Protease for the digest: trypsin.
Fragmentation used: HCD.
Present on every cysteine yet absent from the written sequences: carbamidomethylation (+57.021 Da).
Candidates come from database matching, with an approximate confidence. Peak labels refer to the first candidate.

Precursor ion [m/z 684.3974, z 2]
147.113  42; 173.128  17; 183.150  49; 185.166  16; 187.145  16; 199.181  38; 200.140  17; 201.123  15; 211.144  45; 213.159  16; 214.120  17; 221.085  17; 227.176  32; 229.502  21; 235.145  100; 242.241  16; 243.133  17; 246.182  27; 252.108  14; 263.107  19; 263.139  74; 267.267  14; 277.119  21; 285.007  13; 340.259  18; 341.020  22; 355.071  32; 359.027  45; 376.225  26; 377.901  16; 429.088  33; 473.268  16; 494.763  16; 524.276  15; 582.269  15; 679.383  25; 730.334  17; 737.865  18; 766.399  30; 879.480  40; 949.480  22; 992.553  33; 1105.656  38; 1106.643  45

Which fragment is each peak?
{"147.11": "y1", "246.18": "y2", "524.28": "y4", "766.40": "y6", "879.48": "y7", "992.55": "y8", "1105.66": "y9", "263.14": "b2", "376.23": "b3", "235.15": "a2", "340.26": "internal-LLL"}

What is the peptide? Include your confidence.
  YVLLLLEYDVK: high

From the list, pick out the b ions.
b2 and b3.

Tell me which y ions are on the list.
y1, y2, y4, y6, y7, y8 and y9.

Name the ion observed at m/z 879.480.
m/z 879.480 is due to y7, that is, the last 7 residues (LLEYDVK), charge 1+.